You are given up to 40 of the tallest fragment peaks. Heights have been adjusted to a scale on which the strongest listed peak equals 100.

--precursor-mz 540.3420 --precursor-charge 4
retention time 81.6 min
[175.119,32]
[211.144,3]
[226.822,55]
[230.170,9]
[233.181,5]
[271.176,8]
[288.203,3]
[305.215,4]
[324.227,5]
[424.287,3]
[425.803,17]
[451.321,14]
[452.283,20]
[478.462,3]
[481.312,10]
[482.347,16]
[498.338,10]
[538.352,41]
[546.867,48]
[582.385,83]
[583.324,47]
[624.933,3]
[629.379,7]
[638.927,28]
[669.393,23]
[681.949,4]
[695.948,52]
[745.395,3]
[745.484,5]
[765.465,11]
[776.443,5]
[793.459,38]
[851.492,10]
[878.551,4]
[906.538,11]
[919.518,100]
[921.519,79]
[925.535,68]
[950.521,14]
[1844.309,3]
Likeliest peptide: (tmtpro)-K(tmtpro)LIEAINVMSK(tmtpro)
Match confidence: very high
Modifications: a TMTpro tag on the N-terminus, a TMTpro tag on K1 and a TMTpro tag on K11; Precursor mass error: +0.6 ppm; Intensity explained: 36%; Cleavages seen: 9 of 10; Source protein: Methyl-accepting chemotaxis protein (Bd3092, Q6MIQ9); Residues: 306-316; Precursor neutral mass: 2157.339 Da
Peak labels: tag ion at 305.215 | b2^2 at 425.803 | y1 at 451.321 | b3^2 at 482.347 | y2 at 538.352 | b4^2 at 546.867 | b5^2 at 582.385 | b6^2 at 638.927 | y3 at 669.393 | b7^2 at 695.948 | b8^2 at 745.484

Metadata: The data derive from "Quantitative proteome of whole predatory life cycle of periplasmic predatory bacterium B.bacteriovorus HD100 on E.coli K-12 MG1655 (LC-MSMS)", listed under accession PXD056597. The sample under study is from Bdellovibrio bacteriovorus HD100. Sample conditions: strain: HD100 and K-12 MG1655; material: cell pellet; genotype: wild type; medium: Ca/HEPES buffer. Digestion protease: trypsin. MS instrument: Orbitrap Fusion Lumos.